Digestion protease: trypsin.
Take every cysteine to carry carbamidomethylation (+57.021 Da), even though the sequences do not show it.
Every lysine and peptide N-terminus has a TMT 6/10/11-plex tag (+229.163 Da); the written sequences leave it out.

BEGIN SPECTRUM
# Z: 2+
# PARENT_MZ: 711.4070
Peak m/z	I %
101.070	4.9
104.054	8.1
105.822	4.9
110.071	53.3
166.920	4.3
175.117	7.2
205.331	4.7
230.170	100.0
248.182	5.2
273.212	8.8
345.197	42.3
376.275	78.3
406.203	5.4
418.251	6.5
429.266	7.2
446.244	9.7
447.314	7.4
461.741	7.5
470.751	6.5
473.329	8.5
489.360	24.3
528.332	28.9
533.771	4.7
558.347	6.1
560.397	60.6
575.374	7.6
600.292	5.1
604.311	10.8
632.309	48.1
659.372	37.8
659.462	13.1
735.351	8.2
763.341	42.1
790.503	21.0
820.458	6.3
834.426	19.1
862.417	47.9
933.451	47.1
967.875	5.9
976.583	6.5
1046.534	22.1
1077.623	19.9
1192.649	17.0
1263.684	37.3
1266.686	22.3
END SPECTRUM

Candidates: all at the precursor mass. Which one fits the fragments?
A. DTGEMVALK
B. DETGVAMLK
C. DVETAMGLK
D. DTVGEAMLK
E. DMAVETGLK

Result: A, DTGEMVALK. Matched b and y ions by option: 14 for A, 8 for B, 6 for C, 8 for D and 6 for E.

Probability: 99%
Fragment assignments: 104.054 -> imm. M | 230.170 -> cleaved tag | 345.197 -> b1 | 376.275 -> y1 | 418.251 -> a2 | 446.244 -> b2 | 489.360 -> y2 | 560.397 -> y3 | 604.311 -> a4 | 632.309 -> b4 | 659.462 -> y4 | 735.351 -> a5 | 763.341 -> b5 | 790.503 -> y5 | 834.426 -> a6 | 862.417 -> b6 | 933.451 -> b7 | 976.583 -> y7 | 1046.534 -> b8 | 1077.623 -> y8